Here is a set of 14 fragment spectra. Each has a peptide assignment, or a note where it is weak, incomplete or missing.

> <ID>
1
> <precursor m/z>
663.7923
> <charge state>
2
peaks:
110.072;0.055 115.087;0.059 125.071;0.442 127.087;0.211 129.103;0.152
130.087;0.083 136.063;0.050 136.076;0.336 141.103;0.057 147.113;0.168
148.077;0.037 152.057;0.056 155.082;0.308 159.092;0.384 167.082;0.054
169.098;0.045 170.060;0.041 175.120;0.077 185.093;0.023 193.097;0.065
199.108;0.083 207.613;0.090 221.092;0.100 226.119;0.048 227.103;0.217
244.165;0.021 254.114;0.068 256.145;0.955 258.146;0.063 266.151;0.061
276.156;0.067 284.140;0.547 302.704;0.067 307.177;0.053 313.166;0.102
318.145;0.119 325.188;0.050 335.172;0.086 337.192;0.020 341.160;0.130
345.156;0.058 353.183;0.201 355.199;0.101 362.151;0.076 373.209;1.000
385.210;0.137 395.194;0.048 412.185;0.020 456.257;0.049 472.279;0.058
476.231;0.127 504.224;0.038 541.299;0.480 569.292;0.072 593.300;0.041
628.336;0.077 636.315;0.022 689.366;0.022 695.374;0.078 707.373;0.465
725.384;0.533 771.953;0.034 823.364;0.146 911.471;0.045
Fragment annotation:
147.113 y1
276.156 y2
373.209 y3
472.279 y4
823.364 y7
412.185 y7++
221.092 b2
318.145 b3
504.224 b4
129.103 y1-H2O
130.087 y1-NH3
258.146 y2-H2O
355.199 y3-H2O
541.299 y5-H3PO4
628.336 y6-H3PO4
725.384 y7-H3PO4
911.471 y8-H3PO4
193.097 a2
476.231 a4
127.087 int GP-CO
155.082 int GP
167.082 int PS-H2O
185.093 int PS
199.108 int PE-CO
227.103 int PE
256.145 int PW-CO
284.140 int PW
341.160 int GPW
136.076 imm. Y
159.092 imm. W
Call: YGPWPSS[Phospho]VPEK
ID confidence: favoured, 75%
Alternative assignments: YGPWPS[Phospho]SVPEK, outside chance, 20%
Localization is not certain.

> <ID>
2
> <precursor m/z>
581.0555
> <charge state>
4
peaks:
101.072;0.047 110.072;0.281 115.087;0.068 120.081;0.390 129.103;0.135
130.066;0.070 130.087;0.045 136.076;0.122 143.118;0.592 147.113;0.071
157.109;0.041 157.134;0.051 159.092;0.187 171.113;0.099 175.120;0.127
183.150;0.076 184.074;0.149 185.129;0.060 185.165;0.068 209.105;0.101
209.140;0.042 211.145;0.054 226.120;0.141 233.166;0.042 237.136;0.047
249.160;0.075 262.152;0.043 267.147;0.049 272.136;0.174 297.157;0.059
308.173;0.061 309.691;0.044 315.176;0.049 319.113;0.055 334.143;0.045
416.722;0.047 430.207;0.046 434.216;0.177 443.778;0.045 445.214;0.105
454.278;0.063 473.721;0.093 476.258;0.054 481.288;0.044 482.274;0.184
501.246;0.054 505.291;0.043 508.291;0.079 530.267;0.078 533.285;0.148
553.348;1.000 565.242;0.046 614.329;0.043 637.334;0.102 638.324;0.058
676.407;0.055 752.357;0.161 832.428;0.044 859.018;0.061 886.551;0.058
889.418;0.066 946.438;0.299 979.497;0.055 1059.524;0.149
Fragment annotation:
175.120 y1
262.152 y2
508.291 y4
637.334 y5
752.357 y6
889.418 y7
445.214 y7++
946.438 y8
473.721 y8++
1059.524 y9
530.267 y9++
171.113 b2
157.109 y1-H2O
143.118 a2
297.157 int PQA
308.173 int AHV
334.143 int EGF
434.216 int PQAH
533.285 int PQAHV
101.072 imm. Q
110.072 imm. H
120.081 imm. F
Call: GIPQAHVIEGFLLGHDEFVSR
ID confidence: probable, 90%
Mods: none
Monoisotopic mass: 2320.1964 Da
Cleavages seen: 9 of 20
Stretches of unproven order: G1-I2, P3-L12, F18-V19

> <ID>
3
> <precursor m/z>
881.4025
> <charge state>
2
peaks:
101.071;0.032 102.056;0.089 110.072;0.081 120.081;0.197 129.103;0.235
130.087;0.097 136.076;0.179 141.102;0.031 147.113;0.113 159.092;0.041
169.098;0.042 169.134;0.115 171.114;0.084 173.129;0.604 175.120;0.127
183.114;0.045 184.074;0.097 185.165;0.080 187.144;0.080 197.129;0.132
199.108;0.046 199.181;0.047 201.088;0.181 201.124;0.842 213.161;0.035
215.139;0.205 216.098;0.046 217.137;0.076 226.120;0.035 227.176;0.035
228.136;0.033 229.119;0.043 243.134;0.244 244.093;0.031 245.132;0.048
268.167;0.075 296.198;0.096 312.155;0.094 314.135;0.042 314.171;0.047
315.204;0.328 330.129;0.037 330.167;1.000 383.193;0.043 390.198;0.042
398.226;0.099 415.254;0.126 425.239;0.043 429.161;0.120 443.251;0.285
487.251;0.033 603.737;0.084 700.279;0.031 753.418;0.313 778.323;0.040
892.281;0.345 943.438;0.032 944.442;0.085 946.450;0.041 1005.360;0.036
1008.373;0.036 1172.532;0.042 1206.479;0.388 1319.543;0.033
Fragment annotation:
147.113 y1
315.204 y3
487.251 y5
778.323 y7
1008.373 y9
1206.479 y11
603.737 y11++
201.124 b2
330.167 b3
443.251 b4
129.103 y1-H2O
130.087 y1-NH3
183.114 b2-H2O
312.155 b3-H2O
425.239 b4-H2O
173.129 a2
415.254 a4
141.102 int PA-CO
169.098 int PA
171.114 int PT-CO
199.108 int PT
199.181 int IL-CO
215.139 int LE-CO
227.176 int IL
243.134 int LE
314.135 int PTD
429.161 int PTDD
102.056 imm. E
Call: SLEILPTDDC[Carbamidomethyl]MGDPAK
ID confidence: secure, 99%
Mods: carbamidomethylation on C10
Monoisotopic mass: 1760.7961 Da
Cleavages seen: 9 of 15
Stretches of unproven order: S1-L2, P6-T7, C10-M11, G12-D13, P14-A15

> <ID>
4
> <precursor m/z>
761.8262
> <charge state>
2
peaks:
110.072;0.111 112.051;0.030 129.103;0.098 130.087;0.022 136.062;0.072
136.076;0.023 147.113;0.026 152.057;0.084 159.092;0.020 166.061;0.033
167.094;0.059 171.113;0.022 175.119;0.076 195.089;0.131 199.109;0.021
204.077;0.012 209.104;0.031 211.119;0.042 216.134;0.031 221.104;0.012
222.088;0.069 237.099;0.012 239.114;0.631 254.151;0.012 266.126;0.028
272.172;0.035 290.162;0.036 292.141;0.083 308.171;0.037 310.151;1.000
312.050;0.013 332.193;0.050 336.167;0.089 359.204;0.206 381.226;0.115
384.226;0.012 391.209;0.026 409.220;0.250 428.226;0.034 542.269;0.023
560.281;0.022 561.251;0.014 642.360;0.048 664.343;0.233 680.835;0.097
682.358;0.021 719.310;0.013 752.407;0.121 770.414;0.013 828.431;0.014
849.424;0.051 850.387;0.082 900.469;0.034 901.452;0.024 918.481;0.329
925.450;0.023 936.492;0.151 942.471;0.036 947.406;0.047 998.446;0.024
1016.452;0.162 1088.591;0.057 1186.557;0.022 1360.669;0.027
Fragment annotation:
175.119 y1
359.204 y3
850.387 y7
239.114 b2
310.151 b3
409.220 b4
428.226 y4-H3PO4
542.269 y5-H3PO4
752.407 y7-H3PO4
1016.452 y9-H3PO4
1186.557 y11-H3PO4
221.104 b2-H2O
292.141 b3-H2O
391.209 b4-H2O
211.119 a2
381.226 a4
171.113 int AV
209.104 int HA
308.171 int HAV
110.072 imm. H
Call: THAVPS[Phospho]PLNS[Phospho]PSR
ID confidence: secure, 98%
Mods: phosphorylation on S6 and phosphorylation on S10
Monoisotopic mass: 1521.6378 Da
Cleavages seen: 6 of 12
Stretches of unproven order: T1-H2, P5-S6, P7-S10, P11-S12

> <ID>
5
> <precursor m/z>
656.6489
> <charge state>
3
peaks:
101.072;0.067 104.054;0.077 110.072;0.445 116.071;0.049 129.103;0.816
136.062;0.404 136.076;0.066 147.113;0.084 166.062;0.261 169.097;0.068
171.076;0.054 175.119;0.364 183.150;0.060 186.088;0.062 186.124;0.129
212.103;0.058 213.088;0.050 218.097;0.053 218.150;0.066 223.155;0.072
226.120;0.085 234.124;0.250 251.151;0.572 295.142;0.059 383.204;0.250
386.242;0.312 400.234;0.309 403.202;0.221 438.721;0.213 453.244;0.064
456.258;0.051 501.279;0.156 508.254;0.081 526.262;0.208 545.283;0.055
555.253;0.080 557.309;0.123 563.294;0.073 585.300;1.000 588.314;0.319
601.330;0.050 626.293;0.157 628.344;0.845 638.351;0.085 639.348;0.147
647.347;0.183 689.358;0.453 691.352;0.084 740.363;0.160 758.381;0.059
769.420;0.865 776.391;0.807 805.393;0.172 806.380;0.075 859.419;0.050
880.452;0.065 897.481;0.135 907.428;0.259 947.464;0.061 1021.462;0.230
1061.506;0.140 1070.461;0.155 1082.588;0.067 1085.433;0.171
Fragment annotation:
175.119 y1
400.234 y3
501.279 y4
588.314 y5
689.358 y6
776.391 y7
907.428 y8
1021.462 y9
251.151 b2
563.294 b5
691.352 b6
805.393 b7
403.202 b7++
438.721 b8++
947.464 b9
1061.506 b10
383.204 y3-NH3
758.381 y7-H2O
545.283 b5-H2O
859.419 b8-NH3
223.155 a2
186.088 int NA
226.120 int PQ
555.253 int PSQQN
626.293 int PSQQNA
101.072 imm. Q
104.054 imm. M
110.072 imm. H
Call: IHPSQQNAANMSTSTPQR
ID confidence: secure, 99%
Mods: none
Monoisotopic mass: 1966.9279 Da
Cleavages seen: 13 of 17
Stretches of unproven order: I1-H2, P3-Q5, P16-Q17

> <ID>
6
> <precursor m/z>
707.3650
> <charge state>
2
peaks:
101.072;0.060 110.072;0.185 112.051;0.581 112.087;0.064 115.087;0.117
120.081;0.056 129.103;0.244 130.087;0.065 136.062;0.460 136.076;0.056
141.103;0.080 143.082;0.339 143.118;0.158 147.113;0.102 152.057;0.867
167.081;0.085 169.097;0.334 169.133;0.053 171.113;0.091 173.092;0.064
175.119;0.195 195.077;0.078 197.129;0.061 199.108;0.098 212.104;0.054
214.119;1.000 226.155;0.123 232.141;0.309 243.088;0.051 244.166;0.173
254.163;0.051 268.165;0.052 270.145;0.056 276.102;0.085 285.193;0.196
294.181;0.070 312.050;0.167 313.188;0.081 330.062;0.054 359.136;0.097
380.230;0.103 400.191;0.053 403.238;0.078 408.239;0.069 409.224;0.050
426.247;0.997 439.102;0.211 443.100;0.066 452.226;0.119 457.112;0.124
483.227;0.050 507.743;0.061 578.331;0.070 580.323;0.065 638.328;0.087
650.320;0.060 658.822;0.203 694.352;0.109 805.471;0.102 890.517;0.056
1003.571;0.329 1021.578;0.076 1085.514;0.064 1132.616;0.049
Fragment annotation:
175.119 y1
232.141 y2
426.247 y4
452.226 y8++
143.082 b2
214.119 b3
313.188 b4
408.239 y4-H2O
409.224 y4-NH3
580.323 y6-H3PO4
805.471 y8-H3PO4
403.238 y8-H3PO4++
1003.571 y10-H3PO4
890.517 b10-H3PO4
115.087 a2
285.193 a4
268.165 int AVP
112.087 imm. R-NH3
Call: AAAVPTPKAT[Phospho]PPGR
ID confidence: secure, 99%
Mods: phosphorylation on T10
Monoisotopic mass: 1412.7177 Da
Cleavages seen: 7 of 13
Stretches of unproven order: P5-T6, P7-T10

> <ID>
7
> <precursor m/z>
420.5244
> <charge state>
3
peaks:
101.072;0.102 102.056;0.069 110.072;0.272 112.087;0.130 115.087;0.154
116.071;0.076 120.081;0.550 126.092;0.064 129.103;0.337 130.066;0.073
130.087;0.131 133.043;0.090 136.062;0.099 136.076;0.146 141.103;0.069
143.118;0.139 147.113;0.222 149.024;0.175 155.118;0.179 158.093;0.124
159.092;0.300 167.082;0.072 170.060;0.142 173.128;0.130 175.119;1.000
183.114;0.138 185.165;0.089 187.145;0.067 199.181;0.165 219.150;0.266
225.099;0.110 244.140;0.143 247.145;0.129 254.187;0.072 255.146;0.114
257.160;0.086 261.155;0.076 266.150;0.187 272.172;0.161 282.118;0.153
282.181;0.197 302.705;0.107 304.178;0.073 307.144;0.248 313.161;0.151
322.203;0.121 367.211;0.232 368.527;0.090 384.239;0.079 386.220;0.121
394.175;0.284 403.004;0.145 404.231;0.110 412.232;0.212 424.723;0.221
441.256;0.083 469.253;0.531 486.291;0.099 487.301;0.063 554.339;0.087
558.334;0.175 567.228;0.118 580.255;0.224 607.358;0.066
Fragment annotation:
147.113 y1
307.144 y2
394.175 y3
580.255 y4
244.140 b2
567.228 b5
129.103 y1-H2O
130.087 y1-NH3
282.118 y4-NH3++
313.161 b3-H3PO4
412.232 b4-H3PO4
469.253 b5-H3PO4
112.087 imm. R-NH3
133.043 imm. C(cam)
159.092 imm. W
Call: RSS[Phospho]VGIWSC[Carbamidomethyl]K
ID confidence: probable, 90%
Alternative assignments: RS[Phospho]SVGIWSC[Carbamidomethyl]K, outside chance, 10%
Localization is not certain.
Mods: phosphorylation on S3 and carbamidomethylation on C9
Monoisotopic mass: 1258.5530 Da
Cleavages seen: 6 of 9
Stretches of unproven order: R1-S2, S3-G5

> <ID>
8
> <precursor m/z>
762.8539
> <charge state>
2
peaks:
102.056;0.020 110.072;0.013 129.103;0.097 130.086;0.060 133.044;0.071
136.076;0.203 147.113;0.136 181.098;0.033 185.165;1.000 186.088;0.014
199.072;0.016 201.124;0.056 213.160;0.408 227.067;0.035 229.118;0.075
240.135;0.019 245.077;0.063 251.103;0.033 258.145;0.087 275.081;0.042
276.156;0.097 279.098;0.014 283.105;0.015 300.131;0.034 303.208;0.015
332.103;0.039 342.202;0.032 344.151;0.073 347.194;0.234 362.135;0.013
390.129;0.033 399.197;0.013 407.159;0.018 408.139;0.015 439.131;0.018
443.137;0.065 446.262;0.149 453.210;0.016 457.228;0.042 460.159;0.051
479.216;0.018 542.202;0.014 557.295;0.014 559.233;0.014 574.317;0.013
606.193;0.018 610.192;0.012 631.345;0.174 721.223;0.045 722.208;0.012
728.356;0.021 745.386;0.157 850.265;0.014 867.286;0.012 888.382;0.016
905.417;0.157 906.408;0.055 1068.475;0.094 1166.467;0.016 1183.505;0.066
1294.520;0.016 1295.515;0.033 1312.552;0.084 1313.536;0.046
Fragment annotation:
147.113 y1
276.156 y2
347.194 y3
446.262 y4
574.317 y5
631.345 y6
745.386 y7
905.417 y8
453.210 y8++
1068.475 y9
1183.505 y10
1312.552 y11
213.160 b2
342.202 b3
457.228 b4
129.103 y1-H2O
130.086 y1-NH3
258.145 y2-H2O
557.295 y5-NH3
728.356 y7-NH3
888.382 y8-NH3
1166.467 y10-NH3
1295.515 y11-NH3
185.165 a2
186.088 int GQ
201.124 int VE-CO
227.067 int ED-H2O
229.118 int VE
245.077 int ED
251.103 int DY-CO
275.081 int C[Carbamidomethyl]N
279.098 int DY
300.131 int NGQ
332.103 int C[Carbamidomethyl]NG
390.129 int EDY-H2O
399.197 int NGQV
408.139 int EDY
439.131 int DYC[Carbamidomethyl]
460.159 int C[Carbamidomethyl]NGQ
102.056 imm. E
133.044 imm. C(cam)
136.076 imm. Y
Call: IVEDYC[Carbamidomethyl]NGQVAEK
ID confidence: secure, 99%
Mods: carbamidomethylation on C6
Monoisotopic mass: 1523.6926 Da
Cleavages seen: 11 of 12
Stretches of unproven order: I1-V2

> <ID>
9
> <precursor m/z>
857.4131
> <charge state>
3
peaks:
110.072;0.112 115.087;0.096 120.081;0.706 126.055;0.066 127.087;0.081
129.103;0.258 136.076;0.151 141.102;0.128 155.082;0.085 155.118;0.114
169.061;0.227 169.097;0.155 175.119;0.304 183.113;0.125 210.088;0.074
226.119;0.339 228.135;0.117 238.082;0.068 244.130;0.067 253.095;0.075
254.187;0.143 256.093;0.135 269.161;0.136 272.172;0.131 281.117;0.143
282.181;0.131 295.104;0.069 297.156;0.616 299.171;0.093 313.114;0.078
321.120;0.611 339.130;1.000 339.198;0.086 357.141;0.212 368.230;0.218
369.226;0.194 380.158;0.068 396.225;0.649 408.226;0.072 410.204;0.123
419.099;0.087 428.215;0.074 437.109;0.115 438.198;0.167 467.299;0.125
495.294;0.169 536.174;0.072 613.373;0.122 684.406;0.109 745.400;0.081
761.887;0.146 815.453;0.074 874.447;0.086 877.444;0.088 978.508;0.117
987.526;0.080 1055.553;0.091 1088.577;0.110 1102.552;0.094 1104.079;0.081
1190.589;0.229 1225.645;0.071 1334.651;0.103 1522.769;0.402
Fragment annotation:
175.119 y1
272.172 y2
369.226 y3
745.400 y6
874.447 y7
987.526 y8
1088.577 y9
1225.645 y10
1522.769 y13
761.887 y13++
169.061 b2-H3PO4
256.093 b3-H3PO4
357.141 b4-H3PO4
437.109 b4-H2O
536.174 b5-H2O
226.119 int PAG
228.135 int GAV
297.156 int PAGA
299.171 int AGAV
396.225 int PAGAV
495.294 int PAGAVV
110.072 imm. H
120.081 imm. F
Call: [Acetyl]-S[Phospho]GSTVPAGAVVPEAHTIETFQPPR
ID confidence: favoured, 70%
Alternative assignments: [Acetyl]-SGS[Phospho]TVPAGAVVPEAHTIETFQPPR, outside chance, 20%
Localization is not certain.

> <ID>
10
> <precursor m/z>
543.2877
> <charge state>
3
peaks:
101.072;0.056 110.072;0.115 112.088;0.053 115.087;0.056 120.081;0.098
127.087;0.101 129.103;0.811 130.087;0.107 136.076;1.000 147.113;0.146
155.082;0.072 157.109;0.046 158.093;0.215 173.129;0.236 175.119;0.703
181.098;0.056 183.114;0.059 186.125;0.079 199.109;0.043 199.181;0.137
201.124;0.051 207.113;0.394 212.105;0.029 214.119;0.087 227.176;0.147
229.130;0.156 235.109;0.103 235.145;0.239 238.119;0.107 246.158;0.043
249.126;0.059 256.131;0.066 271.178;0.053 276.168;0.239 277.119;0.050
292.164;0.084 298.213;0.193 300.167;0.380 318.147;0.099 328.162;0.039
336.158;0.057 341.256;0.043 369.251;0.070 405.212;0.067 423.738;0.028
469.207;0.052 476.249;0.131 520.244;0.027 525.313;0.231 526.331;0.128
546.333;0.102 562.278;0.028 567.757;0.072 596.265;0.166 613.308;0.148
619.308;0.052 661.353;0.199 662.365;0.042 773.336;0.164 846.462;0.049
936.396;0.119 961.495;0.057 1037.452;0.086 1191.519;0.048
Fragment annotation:
147.113 y1
661.353 y6
846.462 y8
423.738 y8++
961.495 y9
619.308 y11++
129.103 y1-H2O
130.087 y1-NH3
235.145 a2
405.212 int KFE
520.244 int KFED
101.072 imm. Q
120.081 imm. F
136.076 imm. Y
Call: VYKFEDGKDGQTIK
ID confidence: probable, 90%
Mods: none
Monoisotopic mass: 1626.8253 Da
Cleavages seen: 5 of 13
Stretches of unproven order: V1-K3, F4-E5, G7-K8, D9-I13

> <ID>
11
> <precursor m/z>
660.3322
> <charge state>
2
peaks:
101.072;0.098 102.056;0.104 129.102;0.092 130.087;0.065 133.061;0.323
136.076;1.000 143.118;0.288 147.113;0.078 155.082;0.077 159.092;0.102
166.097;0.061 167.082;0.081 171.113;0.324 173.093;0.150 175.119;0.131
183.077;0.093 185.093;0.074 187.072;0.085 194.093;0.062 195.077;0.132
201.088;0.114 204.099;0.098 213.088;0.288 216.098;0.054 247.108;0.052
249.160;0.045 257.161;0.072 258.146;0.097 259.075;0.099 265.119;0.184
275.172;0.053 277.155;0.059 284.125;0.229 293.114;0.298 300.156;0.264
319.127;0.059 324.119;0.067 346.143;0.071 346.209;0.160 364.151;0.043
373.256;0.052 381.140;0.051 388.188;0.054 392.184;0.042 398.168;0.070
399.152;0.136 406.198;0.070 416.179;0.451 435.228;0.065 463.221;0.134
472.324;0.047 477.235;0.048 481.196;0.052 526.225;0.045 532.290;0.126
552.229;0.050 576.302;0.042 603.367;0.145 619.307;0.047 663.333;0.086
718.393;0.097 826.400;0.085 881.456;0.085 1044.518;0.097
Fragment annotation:
133.061 y1
204.099 y2
319.127 y3
416.179 y4
171.113 b2
300.156 b3
463.221 b4
576.302 b5
187.072 y2-NH3
398.168 y4-H2O
399.152 y4-NH3
526.225 y5-H2O
143.118 a2
435.228 a4
185.093 int PD-CO
213.088 int PD
216.098 int SQ
249.160 int YI-CO
265.119 int EY-CO
277.155 int YI
284.125 int PDA
293.114 int EY
388.188 int EYI-H2O
392.184 int VEY
406.198 int EYI
101.072 imm. Q
102.056 imm. E
136.076 imm. Y
Call: AVEYILSQPDAN
ID confidence: probable, 90%
Mods: none
Monoisotopic mass: 1318.6405 Da
Cleavages seen: 8 of 11
Stretches of unproven order: A1-V2, L6-Q8

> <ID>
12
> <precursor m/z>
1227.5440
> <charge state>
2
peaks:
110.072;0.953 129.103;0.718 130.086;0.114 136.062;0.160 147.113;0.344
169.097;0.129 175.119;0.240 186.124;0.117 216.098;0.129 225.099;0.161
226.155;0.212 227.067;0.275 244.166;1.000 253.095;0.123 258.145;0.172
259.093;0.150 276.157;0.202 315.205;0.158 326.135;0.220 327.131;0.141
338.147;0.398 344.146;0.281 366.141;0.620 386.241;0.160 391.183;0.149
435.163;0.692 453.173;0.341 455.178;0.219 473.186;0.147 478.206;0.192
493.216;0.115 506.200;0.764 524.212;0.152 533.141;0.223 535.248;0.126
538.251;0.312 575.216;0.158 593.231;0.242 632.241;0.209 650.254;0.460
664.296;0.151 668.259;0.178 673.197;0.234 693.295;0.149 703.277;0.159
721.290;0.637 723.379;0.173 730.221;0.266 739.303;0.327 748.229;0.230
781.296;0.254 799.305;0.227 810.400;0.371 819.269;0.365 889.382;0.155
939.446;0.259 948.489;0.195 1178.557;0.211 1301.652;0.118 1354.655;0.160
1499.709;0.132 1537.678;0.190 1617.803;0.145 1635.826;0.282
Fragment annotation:
147.113 y1
276.157 y2
391.183 y3
538.251 y4
810.400 y7
939.446 y8
1354.655 y12
1635.826 y15
366.141 b3
453.173 b4
524.212 b5
748.229 b7
819.269 b8
129.103 y1-H2O
130.086 y1-NH3
258.145 y2-H2O
1617.803 y15-H2O
435.163 b4-H2O
506.200 b5-H2O
593.231 b6-H3PO4
673.197 b6-H2O
650.254 b7-H3PO4
730.221 b7-H2O
721.290 b8-H3PO4
889.382 b10-H3PO4
338.147 a3
1178.557 parent-H3PO4++
169.097 int AP
186.124 int GK
216.098 int TN
225.099 int HS
253.095 int DH
110.072 imm. H
Call: [Acetyl]-ADHSAS[Phospho]GAPALSTNIESGKFDEK
ID confidence: favoured, 80%
Alternative assignments: [Acetyl]-ADHS[Phospho]ASGAPALSTNIESGKFDEK, outside chance, 15%
Localization is not certain.

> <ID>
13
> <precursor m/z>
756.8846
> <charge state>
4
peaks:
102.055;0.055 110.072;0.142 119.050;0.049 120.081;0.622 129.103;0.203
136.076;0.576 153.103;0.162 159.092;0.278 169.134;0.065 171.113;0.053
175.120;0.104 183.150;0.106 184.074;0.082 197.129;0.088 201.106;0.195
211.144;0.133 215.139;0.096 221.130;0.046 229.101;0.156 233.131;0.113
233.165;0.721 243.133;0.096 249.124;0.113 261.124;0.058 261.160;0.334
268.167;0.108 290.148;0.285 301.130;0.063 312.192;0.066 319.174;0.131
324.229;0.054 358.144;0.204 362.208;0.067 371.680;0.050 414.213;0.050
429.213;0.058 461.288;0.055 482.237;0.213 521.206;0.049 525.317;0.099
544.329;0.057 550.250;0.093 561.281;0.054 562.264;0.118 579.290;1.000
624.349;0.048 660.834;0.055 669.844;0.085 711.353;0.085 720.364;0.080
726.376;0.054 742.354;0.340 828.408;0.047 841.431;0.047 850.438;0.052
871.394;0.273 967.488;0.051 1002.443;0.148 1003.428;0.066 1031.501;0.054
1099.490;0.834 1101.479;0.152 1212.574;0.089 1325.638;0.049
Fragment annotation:
175.120 y1
319.174 y3
482.237 y4
579.290 y5
290.148 y5++
742.354 y6
371.680 y6++
871.394 y7
1002.443 y8
1099.490 y9
550.250 y9++
1212.574 y10
261.160 b2
362.208 b3
850.438 b14++
561.281 y5-H2O
562.264 y5-NH3
841.431 b14-H2O++
233.165 a2
183.150 int PL-CO
201.106 int PM-CO
211.144 int PL
215.139 int EI-CO
221.130 int FT-CO
229.101 int PM
233.131 int YP-CO
243.133 int EI
249.124 int FT
261.124 int YP
301.130 int HY
312.192 int TPL
324.229 int PLL
358.144 int PME
414.213 int LHY
461.288 int PLLH
521.206 int PMEY
624.349 int PLLHY
102.055 imm. E
110.072 imm. H
120.081 imm. F
136.076 imm. Y
Call: IFTPLLHYLDDNKEIIPMEYPYGSR
ID confidence: secure, 99%
Mods: none
Monoisotopic mass: 3023.5103 Da
Cleavages seen: 12 of 24
Stretches of unproven order: I1-F2, P4-E14, G23-S24

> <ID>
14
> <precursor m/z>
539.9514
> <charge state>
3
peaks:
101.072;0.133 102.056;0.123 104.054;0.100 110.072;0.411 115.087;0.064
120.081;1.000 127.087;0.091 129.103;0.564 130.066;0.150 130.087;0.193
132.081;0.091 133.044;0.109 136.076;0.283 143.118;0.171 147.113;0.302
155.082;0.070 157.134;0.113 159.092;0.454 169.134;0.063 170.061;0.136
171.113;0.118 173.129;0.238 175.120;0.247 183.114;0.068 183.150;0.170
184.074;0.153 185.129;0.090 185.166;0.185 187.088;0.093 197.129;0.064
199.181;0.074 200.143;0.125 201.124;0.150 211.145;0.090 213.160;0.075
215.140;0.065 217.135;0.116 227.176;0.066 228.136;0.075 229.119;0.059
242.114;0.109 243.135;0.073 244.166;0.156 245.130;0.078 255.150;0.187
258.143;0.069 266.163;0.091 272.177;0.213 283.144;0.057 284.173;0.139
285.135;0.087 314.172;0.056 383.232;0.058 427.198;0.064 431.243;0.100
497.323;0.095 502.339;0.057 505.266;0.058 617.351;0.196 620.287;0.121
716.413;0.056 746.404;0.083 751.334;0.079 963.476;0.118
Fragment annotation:
147.113 y1
244.166 y2
505.266 y5
620.287 y6
751.334 y7
213.160 b2
129.103 y1-H2O
130.087 y1-NH3
314.172 y3-NH3
185.166 a2
101.072 imm. Q
104.054 imm. M
Call: LVQSLVNLMDSSSPK
ID confidence: probable, 90%
Alternative assignments: WLSGPLSC[Carbamidomethyl]VSVFHK with an M+1 precursor, outside chance, 5%
More than one peptide fits the precursor and some of the fragments.
Mods: none
Monoisotopic mass: 1616.8444 Da
Cleavages seen: 6 of 14
Stretches of unproven order: L1-V2, Q3-L8

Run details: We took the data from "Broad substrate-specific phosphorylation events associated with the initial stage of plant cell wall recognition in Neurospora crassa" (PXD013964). Sample organism: Neurospora crassa. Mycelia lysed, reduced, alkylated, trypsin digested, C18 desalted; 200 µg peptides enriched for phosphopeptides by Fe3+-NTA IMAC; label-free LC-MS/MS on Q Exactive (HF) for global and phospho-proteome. The proteins were cleaved with trypsin.